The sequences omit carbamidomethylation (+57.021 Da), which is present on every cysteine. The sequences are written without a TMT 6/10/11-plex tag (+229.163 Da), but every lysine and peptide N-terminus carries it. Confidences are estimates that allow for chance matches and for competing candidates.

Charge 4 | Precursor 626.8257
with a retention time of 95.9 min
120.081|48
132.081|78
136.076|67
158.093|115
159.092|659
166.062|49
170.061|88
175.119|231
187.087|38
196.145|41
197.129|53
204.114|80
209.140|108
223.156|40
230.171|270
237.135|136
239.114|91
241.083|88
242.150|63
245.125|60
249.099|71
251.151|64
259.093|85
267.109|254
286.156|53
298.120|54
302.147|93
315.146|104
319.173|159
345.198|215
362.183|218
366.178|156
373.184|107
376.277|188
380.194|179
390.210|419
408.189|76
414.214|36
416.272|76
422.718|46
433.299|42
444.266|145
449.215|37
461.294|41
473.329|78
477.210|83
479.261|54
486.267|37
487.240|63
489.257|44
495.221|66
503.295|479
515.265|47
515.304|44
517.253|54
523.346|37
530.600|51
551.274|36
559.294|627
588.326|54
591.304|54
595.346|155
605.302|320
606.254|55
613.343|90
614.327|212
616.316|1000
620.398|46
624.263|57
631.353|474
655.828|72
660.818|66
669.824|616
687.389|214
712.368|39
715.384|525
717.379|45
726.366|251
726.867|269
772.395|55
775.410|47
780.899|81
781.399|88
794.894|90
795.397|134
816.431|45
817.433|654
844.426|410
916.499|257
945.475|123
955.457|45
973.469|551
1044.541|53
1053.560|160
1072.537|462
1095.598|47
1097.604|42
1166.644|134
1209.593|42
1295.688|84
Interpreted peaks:
616.316: b4
159.092: imm. W
817.433: y7
559.294: b3
669.824: b10++
973.469: b7
715.384: b5
503.295: y5
631.353: y6
1072.537: b8
390.210: y4
844.426: b6
605.302: b9++
230.171: whole tag
726.867: b11++ iso1
916.499: y8
267.109: internal-HE
726.366: b11++
175.119: y1
362.183: internal-HEL-H2O
345.198: b1
687.389: a5
614.327: y6-NH3
380.194: internal-HEL
1053.560: y9
319.173: y3
366.178: internal-EVH
444.266: b2
237.135: internal-VH
1166.644: y10
795.397: b12++ iso1
945.475: a7
158.093: y1-NH3
209.140: internal-VH-CO
373.184: y4-NH3
315.146: internal-WQ
302.147: y3-NH3
239.114: internal-HE-CO
794.894: b12++
613.343: y6-H2O
241.083: internal-EE-H2O
259.093: internal-EE
1295.688: y11
416.272: a2
249.099: internal-HE-H2O
660.818: b10-H2O++
495.221: internal-EEVH
251.151: internal-LH
242.150: internal-QL
245.125: y2-NH3
517.253: internal-HELH
479.261: internal-VHEL
1044.541: a8
286.156: internal-VW
816.431: a6
955.457: b7-H2O
1209.593: b9
223.156: internal-LH-CO
486.267: y5-NH3
551.274: internal-HVWQ
414.214: internal-VWQ
Peptide candidates:
* DVDGVEEVHELHVWQLAGSR: secure
Chemical formula: C107[13C]4H171N30[15N]O35
Explained intensity: 84%
Backbone bonds with an ion: 18 of 19
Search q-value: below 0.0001
Protein match: Proton-coupled zinc antiporter SLC30A1 (Slc30a1, Q60738)
Protein's organism: Mus musculus
Residues the ladder does not order: G18-S19

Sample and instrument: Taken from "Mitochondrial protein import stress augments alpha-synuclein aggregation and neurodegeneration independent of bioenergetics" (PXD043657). In terms of species, the sample is from Mus musculus. Sample details: material: spinal cord, Triton X-100 insoluble fraction; extract: 0.5% Triton X-100 insoluble fraction. For digestion, trypsin was used. Instrument | Orbitrap Fusion Lumos.